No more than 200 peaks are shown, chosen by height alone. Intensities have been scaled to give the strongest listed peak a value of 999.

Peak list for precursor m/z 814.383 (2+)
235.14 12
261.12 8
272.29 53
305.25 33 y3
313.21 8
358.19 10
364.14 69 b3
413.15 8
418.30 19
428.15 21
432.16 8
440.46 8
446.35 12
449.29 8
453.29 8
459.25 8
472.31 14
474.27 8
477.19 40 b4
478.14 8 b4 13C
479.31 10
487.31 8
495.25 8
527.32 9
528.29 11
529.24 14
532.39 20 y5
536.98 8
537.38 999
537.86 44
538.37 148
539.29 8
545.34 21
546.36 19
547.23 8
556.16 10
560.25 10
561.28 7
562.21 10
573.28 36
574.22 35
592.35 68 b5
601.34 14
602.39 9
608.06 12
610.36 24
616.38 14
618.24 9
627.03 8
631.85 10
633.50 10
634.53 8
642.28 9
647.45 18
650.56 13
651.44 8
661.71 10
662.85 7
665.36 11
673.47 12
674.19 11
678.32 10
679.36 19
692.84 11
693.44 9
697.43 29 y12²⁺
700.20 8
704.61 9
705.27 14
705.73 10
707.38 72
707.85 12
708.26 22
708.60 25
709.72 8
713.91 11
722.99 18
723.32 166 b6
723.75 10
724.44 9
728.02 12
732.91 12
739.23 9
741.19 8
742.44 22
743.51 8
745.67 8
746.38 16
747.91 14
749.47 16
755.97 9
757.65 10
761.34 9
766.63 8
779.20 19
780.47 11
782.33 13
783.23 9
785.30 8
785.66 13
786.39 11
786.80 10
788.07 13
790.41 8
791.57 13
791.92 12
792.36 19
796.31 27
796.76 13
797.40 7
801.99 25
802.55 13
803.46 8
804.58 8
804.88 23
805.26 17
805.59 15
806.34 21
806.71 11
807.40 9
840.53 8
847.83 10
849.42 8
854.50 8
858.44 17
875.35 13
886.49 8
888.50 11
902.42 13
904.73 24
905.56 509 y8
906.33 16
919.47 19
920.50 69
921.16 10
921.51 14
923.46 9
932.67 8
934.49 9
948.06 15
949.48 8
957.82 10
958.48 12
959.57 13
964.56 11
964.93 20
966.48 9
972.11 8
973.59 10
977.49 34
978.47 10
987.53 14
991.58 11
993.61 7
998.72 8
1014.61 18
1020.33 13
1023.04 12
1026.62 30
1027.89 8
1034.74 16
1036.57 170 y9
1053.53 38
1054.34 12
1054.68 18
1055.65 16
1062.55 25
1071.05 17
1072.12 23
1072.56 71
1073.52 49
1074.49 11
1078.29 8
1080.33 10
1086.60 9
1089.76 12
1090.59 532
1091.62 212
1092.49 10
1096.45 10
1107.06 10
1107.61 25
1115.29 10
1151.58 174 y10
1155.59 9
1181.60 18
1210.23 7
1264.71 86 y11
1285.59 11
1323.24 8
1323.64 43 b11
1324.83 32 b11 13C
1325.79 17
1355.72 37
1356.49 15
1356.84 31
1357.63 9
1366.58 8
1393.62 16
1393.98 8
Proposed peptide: YAELDMPEFNISAK - 99%
Mods: none; Calculated mass: 1626.7600 Da; Intensity explained: 24%; Cleavages seen: 7 of 13; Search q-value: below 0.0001; Protein: sphingolipid C(9)-methyltransferase (AB1Y20_010537, A0AB34IQ06); Residues: 401-414; Measured neutral mass: 1626.751 Da; Order not shown by the fragments: Y1-A2, P7-F9, N10-I11, S12-K14

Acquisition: The sample analysed here came from Prymnesium parvum. Sample details: strain: 12B1; material: lyophilized cell pellet; extract: tryptic peptides (urea/SDS lysate). The peptides result from digestion with trypsin. These are CID spectra acquired on Orbitrap Fusion. Fragment tolerance: 0.5 m/z.